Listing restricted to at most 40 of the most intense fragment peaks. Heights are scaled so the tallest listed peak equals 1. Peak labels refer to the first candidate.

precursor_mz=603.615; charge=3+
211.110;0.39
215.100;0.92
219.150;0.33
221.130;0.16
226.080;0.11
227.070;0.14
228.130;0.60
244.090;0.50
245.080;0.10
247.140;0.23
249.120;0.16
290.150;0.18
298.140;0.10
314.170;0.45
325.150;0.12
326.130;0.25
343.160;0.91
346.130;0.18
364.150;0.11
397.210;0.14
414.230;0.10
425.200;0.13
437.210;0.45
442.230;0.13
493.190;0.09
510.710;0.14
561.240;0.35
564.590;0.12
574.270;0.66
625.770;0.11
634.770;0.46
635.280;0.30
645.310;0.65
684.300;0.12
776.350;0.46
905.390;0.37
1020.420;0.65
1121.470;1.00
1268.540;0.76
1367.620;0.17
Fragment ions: 211.110 is b2-NH3, 228.130 is b2, 290.150 is y2, 314.170 is internal DVV, 325.150 is b3-H2O, 326.130 is b3-NH3, 343.160 is b3, 364.150 is internal FTD, 425.200 is b4-NH3, 437.210 is y3, 442.230 is b4, 493.190 is internal FTDE, 510.710 is y8++, 561.240 is y9++, 574.270 is y4, 625.770 is y10-H2O++, 634.770 is y10++, 645.310 is y5, 684.300 is y11++, 776.350 is y6, 905.390 is y7, 1020.420 is y8, 1121.470 is y9, 1268.540 is y10, 1367.620 is y11
Peptide call: VQDVVFTDEMAHFDR [very high]
Modifications: none; Calculated mass: 1807.8199 Da; Matched intensity: 73%; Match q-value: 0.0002; Precursor neutral mass: 1807.823 Da; Peptide ends: one end was not made by the enzyme

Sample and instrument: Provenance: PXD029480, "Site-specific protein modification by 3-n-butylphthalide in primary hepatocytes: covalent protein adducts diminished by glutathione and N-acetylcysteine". Organism(s): Rattus norvegicus. Proteins were cut into peptides with trypsin. Analysis was carried out on Q Exactive HF-X.